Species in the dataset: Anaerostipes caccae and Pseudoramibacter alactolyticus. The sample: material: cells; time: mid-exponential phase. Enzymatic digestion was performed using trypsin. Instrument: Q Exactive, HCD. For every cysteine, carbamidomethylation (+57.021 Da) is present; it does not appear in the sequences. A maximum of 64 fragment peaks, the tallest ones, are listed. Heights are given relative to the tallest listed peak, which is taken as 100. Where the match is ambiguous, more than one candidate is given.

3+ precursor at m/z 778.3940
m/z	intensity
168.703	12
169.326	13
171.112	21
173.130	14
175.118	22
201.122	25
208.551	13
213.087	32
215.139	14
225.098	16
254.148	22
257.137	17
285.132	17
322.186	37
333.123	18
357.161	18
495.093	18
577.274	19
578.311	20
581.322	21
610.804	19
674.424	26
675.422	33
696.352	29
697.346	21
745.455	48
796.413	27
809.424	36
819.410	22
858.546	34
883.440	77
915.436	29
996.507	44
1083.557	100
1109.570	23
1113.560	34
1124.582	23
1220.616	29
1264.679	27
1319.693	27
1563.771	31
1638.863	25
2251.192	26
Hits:
1. ALHFDTETVVHSLSAFAAGFGR (confidence 90%)
Mods: none; Molecular formula: C106H157N29O31; Theoretical neutral mass: 2332.1600 Da; Mass error: +0.1 ppm; Intensity explained: 39%; Neutral mass: 2332.160 Da; Order not shown by the fragments: A1-H3, F4-T8, A15-F16, A17-G21
Interpreted peaks: y1+ (175.12), b3+ (322.19), y6+ (578.31), y12++ (610.80), y8+ (796.41), y9+ (883.44), b8+ (915.44), y10+ (996.51), y11+ (1083.56), b10+ (1113.56), y12+ (1220.62), y13+ (1319.69)